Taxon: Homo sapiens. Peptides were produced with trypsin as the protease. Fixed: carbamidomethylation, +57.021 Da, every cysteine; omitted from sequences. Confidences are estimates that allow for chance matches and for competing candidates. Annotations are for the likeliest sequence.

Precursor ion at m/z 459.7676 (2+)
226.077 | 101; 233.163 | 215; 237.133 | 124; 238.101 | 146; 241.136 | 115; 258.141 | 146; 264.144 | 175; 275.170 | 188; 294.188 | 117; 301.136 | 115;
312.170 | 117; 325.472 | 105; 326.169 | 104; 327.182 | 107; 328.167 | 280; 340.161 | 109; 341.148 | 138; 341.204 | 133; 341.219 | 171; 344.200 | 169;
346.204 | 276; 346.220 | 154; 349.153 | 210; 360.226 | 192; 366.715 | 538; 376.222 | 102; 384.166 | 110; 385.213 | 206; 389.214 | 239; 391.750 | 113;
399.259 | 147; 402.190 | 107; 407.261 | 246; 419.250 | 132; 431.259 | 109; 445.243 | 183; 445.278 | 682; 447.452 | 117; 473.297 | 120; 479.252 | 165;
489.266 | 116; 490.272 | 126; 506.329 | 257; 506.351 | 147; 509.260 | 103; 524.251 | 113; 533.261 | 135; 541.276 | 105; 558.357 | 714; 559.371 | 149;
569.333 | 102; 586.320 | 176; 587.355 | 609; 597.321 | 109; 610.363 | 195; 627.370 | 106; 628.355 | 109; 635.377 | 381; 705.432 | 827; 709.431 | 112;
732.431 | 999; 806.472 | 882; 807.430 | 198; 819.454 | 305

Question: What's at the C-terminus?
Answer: Lysine [K].

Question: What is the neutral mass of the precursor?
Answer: Mass (neutral) 917.521 Da, computed as (m/z − 1.00728) × 2.

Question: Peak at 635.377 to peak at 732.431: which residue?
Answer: Observed 97.054, residue mass 97.053, matched to proline (P).

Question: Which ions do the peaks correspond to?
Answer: y3 (407.261), y4 (506.329), y5 (635.377), y6 (732.431), y6(2+) (366.715), y7 (819.454)

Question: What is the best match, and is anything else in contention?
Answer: VSPEVFLK - 99%